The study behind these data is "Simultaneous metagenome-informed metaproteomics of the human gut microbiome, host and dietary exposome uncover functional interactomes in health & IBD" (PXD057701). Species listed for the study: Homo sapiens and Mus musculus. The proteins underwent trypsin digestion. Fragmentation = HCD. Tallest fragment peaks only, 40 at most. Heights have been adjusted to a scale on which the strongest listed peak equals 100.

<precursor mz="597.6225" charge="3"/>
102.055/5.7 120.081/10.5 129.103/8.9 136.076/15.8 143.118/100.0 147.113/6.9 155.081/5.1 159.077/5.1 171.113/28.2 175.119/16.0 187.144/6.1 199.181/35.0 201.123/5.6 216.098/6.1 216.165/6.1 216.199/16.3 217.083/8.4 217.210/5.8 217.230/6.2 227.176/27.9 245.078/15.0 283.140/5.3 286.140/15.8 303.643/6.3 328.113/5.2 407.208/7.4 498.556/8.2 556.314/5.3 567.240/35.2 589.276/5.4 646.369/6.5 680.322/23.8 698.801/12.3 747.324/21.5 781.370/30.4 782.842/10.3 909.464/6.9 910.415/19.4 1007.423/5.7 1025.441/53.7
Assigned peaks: {"imm. E": 102.055, "imm. F": 120.081, "y1": 175.119, "a2": 199.181, "b2": 227.176, "int PGQ": 283.140, "y4++": 303.643, "y12+++": 498.556, "y11++": 698.801, "y12++": 747.324, "y13++": 782.842}
Top hit: LLAPGQEVFDDDRC[Carbamidomethyl]R
Match probability: 90%
Modified residues: carbamidomethylation on C14 | Formula: C75H119N23O26S | Monoisotopic mass: 1789.8417 Da | Matched intensity: 25% | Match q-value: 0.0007 | Source protein: Mucin-2 (Fcgbp, E9Q9C6) | Taxon: Mus musculus | Observed mass: 1789.846 Da | Residues the ladder does not order: G5-D11, D12-C14